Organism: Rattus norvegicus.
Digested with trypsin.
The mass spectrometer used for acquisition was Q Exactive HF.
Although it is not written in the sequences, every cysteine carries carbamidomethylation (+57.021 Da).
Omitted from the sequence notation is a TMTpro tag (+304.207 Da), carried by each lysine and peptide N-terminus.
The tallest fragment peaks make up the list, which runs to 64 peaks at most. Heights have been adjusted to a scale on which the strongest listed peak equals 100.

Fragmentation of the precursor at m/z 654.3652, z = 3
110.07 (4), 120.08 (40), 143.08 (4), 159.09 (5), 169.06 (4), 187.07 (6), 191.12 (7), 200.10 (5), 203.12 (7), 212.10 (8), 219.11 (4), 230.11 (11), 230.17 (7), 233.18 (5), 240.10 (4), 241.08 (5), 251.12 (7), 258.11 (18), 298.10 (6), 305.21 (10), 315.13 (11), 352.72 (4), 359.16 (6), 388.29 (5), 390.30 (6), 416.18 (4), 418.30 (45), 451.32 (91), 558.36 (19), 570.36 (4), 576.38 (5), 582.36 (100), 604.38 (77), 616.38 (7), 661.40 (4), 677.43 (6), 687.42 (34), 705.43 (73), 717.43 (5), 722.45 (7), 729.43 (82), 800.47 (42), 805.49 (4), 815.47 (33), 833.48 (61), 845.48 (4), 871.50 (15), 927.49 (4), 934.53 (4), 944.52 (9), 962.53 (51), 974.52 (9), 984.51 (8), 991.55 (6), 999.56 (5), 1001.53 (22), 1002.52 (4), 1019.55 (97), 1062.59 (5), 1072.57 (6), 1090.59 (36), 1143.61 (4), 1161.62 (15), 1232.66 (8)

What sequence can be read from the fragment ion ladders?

Precursor: m/z 654.3652; charge: 3+; neutral mass: 1960.074 Da.

y series, reading in from the C-terminus, initial value water plus a proton (19.018):
y1 451.32: +432.30 = K(+304.21)
y2 582.36: +131.04 = M
y3 729.43: +147.07 = F
y4 800.47: +71.04 = A
y5 871.50: +71.03 = A
y ion 999.56: +128.06 = possibly Q, or A + G
The whole peptide (MH+) lies 961.52 above the last y ion, matching unidentified residues

For the b series, read from the N-terminus and start from a proton (1.007):
b1 418.30: +417.29 = L/I with the terminal +304.21
b2 604.38: +186.08 = W
b3 705.43: +101.05 = T
b4 833.48: +128.05 = Q
b5 962.53: +129.05 = E
b6 1019.55: +57.02 = G
b7 1090.59: +71.04 = A
b8 1161.62: +71.03 = A
b9 1232.66: +71.04 = A
Remaining mass between the last b ion and MH+ - H2O: 710.41 = unidentified residues

The matched peptide reads LWTQEGAAAFMK and has a calculated mass of 1960.074 Da. Note that the steps do not separate L from I.

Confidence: 0.99
Assignments:
m/z 451.32: y1
m/z 582.36: y2
m/z 729.43: y3
m/z 800.47: y4
m/z 871.50: y5
m/z 999.56: y7
m/z 418.30: b1
m/z 604.38: b2
m/z 705.43: b3
m/z 833.48: b4
m/z 962.53: b5
m/z 1019.55: b6
m/z 1090.59: b7
m/z 1161.62: b8
m/z 1232.66: b9
m/z 687.42: b3-H2O
m/z 815.47: b4-H2O
m/z 944.52: b5-H2O
m/z 1001.53: b6-H2O
m/z 1002.52: b6-NH3
m/z 1072.57: b7-H2O
m/z 1143.61: b8-H2O
m/z 390.30: a1
m/z 677.43: a3
m/z 805.49: a4
m/z 934.53: a5
m/z 991.55: a6
m/z 1062.59: a7
m/z 143.08: int. AA
m/z 169.06: int. EG-H2O
m/z 187.07: int. EG
m/z 191.12: int. AF-CO
m/z 200.10: int. GAA
m/z 212.10: int. TQ-H2O
m/z 219.11: int. AF
m/z 230.11: int. TQ
m/z 240.10: int. QE-H2O
m/z 258.11: int. QE
m/z 315.13: int. QEG
m/z 359.16: int. TQE
m/z 416.18: int. TQEG
m/z 120.08: immonium F
m/z 159.09: immonium W
m/z 305.21: intact tag